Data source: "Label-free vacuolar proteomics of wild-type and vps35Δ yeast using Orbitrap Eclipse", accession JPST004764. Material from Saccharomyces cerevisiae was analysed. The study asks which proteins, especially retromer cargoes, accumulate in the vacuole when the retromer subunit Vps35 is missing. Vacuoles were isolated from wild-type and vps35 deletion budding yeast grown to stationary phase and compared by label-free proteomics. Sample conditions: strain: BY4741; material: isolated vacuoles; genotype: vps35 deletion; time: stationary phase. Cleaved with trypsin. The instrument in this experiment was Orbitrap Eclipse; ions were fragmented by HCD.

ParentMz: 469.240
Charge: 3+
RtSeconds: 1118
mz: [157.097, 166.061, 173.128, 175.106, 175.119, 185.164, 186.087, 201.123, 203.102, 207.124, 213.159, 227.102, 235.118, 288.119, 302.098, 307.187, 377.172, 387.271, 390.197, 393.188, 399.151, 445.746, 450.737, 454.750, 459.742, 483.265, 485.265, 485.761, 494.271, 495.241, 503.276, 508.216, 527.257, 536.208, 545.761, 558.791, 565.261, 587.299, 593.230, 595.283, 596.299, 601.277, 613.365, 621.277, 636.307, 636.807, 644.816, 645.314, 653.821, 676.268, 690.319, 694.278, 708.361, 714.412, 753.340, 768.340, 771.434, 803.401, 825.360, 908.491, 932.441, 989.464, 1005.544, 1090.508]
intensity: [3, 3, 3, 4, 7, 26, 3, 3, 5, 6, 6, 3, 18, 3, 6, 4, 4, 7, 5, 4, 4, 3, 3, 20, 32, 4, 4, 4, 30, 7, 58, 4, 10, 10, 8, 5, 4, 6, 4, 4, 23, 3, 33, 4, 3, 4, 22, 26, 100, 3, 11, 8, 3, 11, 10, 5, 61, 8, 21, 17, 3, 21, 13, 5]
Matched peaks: 175.119: y_1 +R, 387.271: y_3 +IV, 613.365: y_5 +PE, 307.187: y_5++, 714.412: y_6 +T, 771.434: y_7 +G, 908.491: y_8 +H, 454.750: y_8++, 1005.544: y_9 +P, 503.276: y_9++, 653.821: y_12++ +N(deam)GE, 445.746: y_8-H2O++, 494.271: y_9-H2O++, 558.791: y_10-H2O++, 587.299: y_11-H2O++, 644.816: y_12-H2O++, 645.314: y_12-NH3++, 185.164: int IV-CO, 207.124: int PH-CO, 213.159: int IV, 227.102: int EP, 235.118: int PH, 302.098: int N(deam)GE, 393.188: int PHGT, 399.151: int N(deam)GEP
Suggested sequence: VN(deam)GEPHGTPEIVR
Confidence in the match: 0.99
Competing matches: -
Bonds covered: 8 of 12
Source protein: ATP-dependent bile acid permease (YBT1, P32386)
Organism: Saccharomyces cerevisiae
Order not fixed by the main ion series: N2-E4, P9-E10, I11-V12